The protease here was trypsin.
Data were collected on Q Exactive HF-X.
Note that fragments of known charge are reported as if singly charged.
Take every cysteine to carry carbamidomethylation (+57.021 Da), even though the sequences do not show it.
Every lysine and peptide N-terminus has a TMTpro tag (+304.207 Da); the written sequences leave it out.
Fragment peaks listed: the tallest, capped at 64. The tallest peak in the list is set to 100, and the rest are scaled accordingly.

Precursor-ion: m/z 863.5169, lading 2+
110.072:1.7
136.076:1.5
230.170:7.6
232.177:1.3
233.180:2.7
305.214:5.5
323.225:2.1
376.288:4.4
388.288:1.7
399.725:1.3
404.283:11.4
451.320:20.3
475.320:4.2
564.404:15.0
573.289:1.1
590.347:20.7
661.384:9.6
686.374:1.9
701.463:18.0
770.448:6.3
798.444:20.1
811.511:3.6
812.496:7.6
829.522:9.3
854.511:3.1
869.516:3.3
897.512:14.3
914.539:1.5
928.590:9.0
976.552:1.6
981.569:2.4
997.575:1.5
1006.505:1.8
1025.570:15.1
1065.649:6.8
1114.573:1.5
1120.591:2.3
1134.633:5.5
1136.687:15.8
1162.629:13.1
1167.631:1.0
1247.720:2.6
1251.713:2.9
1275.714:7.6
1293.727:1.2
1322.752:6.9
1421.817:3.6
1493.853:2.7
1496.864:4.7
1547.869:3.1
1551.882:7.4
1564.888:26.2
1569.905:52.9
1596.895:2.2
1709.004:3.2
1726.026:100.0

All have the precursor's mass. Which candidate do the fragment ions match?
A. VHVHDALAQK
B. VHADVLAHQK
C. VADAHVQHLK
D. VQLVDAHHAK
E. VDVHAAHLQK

Answer: C
b and y ions with a match: 4 for A, 4 for B, 19 for C, 4 for D and 6 for E.

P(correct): 99%
Ion assignments: 451.320 = y1; 564.404 = y2; 701.463 = y3; 829.522 = y4; 928.590 = y5; 1065.649 = y6; 1136.687 = y7; 1251.713 = y8; 1322.752 = y9; 404.283 = b1; 475.320 = b2; 590.347 = b3; 661.384 = b4; 798.444 = b5; 399.725 = b5(2+); 897.512 = b6; 1025.570 = b7; 1162.629 = b8; 1275.714 = b9; 811.511 = y4-18; 812.496 = y4-17; 376.288 = a1; 770.448 = a5; 869.516 = a6; 997.575 = a7; 1134.633 = a8; 1247.720 = a9; 854.511 = parent-18(2+); 1726.026 = parent; 110.072 = imm H; 305.214 = intact tag